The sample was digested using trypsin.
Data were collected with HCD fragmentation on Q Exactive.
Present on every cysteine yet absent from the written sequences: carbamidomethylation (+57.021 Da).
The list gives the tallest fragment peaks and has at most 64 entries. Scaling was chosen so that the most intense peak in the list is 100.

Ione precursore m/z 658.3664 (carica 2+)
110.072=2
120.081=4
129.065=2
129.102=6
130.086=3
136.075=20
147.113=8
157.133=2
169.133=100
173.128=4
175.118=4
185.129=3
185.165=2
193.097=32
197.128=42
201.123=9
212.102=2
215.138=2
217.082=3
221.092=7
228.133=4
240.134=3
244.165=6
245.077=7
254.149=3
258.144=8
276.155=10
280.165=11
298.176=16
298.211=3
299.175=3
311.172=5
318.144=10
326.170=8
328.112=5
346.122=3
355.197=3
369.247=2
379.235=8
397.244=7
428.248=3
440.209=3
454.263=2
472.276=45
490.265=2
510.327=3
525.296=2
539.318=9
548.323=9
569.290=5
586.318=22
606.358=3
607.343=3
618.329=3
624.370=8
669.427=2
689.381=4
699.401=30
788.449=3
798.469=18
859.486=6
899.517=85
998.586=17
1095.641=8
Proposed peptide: GYPVTVINPVEK [0.99]
Chemical formula: C61H98N14O18; Calculated mass: 1314.7184 Da; Precursor mass error: -0.1 ppm; Bonds covered: 9 of 11; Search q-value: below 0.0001; Precursor neutral mass: 1314.718 Da
Annotated peaks:
147.11 y1
276.16 y2
472.28 y4
586.32 y5
699.40 y6
798.47 y7
899.52 y8
998.59 y9
1095.64 y10
548.32 y10++
221.09 b2
318.14 b3
129.10 y1-H2O
130.09 y1-NH3
258.14 y2-H2O
454.26 y4-H2O
569.29 y5-NH3
539.32 y10-H2O++
193.10 a2
169.13 internal PV-CO
173.13 internal VT-CO
197.13 internal PV
201.12 internal VT
212.10 internal NP
228.13 internal IN
280.17 internal PVT-H2O
298.18 internal PVT
311.17 internal NPV
326.17 internal PVE
397.24 internal PVTV
428.25 internal TVIN
510.33 internal PVTVI
624.37 internal PVTVIN
136.08 immonium Y